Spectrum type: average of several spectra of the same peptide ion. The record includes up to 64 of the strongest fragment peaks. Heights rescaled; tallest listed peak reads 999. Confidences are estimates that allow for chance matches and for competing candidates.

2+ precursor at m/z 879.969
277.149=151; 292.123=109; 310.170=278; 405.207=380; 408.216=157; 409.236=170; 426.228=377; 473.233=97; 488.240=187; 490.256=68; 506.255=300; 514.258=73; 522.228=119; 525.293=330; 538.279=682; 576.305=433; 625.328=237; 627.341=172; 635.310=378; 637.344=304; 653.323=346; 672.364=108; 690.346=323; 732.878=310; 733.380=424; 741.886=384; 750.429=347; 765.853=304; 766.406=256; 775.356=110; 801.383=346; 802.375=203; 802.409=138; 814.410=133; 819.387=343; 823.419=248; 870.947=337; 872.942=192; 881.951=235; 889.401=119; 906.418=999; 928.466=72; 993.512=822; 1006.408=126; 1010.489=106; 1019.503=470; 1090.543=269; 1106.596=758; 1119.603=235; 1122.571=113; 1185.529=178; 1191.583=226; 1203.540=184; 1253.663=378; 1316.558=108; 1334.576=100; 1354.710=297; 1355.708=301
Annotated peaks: 310.170 is y2 +YK, 409.236 is y3 +V, 538.279 is y4 +E, 637.344 is y5 +V, 750.429 is y6 +L, 993.512 is y8 +DQ, 1106.596 is y9 +L, 1253.663 is y10 +F, 627.341 is y10²⁺, 1354.710 is y11 +T, 741.886 is y12²⁺ +Q, 823.419 is y13²⁺ +Y, 277.149 is b2 +IY, 405.207 is b3 +Q, 506.255 is b4 +T, 653.323 is b5 +F, 766.406 is b6 +L, 1122.571 is b9 +DQL, 732.878 is y12-H2O²⁺, 733.380 is y12-NH3²⁺, 814.410 is y13-H2O²⁺, 488.240 is b4-H2O, 635.310 is b5-H2O, 625.328 is a5, 870.947 is precursor-H2O²⁺, 292.123 is internal YQ, 490.256 is internal QTFL, 1355.708 is y11 M+1
Peptide: IYQTFLDQLVEVYK
Match confidence: 99%
Also possible: n/a
Calculated monoisotopic mass: 1757.9240 Da; Intensity explained: 56%; Backbone bonds with an ion: 11 of 13; Order not shown by the fragments: D7-Q8, Y13-K14

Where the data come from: The analysed material came from Zea mays. Acquired with CID fragmentation.